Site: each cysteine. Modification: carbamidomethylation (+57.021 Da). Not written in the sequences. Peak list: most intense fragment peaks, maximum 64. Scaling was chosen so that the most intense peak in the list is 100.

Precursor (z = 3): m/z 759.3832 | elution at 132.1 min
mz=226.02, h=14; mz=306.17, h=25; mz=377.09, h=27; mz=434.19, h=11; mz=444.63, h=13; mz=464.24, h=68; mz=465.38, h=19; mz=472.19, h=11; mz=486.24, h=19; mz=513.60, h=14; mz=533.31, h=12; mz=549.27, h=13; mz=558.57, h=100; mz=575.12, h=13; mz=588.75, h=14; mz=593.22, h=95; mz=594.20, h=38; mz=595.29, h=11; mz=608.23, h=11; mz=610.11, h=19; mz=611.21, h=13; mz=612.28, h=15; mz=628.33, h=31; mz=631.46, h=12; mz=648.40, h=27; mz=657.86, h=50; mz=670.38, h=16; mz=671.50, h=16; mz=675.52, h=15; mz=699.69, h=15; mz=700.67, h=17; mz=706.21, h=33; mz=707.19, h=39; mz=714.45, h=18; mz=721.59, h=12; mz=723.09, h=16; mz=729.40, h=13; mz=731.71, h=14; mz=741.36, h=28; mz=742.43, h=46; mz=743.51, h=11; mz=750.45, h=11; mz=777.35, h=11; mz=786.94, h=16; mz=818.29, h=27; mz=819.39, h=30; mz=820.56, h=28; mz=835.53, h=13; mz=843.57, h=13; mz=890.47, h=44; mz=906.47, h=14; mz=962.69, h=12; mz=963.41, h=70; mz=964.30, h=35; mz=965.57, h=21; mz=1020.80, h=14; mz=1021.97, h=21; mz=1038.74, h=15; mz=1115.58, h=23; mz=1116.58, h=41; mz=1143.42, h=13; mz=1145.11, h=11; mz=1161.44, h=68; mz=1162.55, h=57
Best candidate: DLQEKYGEPTPQALLESAMR
Posterior probability: 99%
Modified residues: none | Formula: C98H158N26O34S | Cleavages seen: 11 of 19 | From protein: 4-hydroxy-3-methylbut-2-en-1-yl diphosphate synthase (flavodoxin) (ispG, P62622) | Position in protein: 144-163 | Order not shown by the fragments: D1-E4, K5-Y6, G7-E8, P9-T10, P11-Q12, M19-R20
Ion assignments: y2 306.17; y3 377.09; y4 464.24; y4 isotope 465.38; b4 486.24; y10++ 558.57; y5 593.22; y5 isotope 594.20; y6 706.21; b13++ 729.40; y14++ 750.45; b6 777.35; y7 819.39; y8 890.47; b8 963.41; b8 isotope 964.30; y10 1115.58; b10 1161.44; b10 isotope 1162.55

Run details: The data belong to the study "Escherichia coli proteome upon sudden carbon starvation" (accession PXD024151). Sample from Escherichia coli. Sample details: material: cells. Digestion was done with trypsin. The instrument in this experiment was LTQ Orbitrap Elite; ions were fragmented by CID. Fragment masses are of low resolution, good to about 0.5 m/z.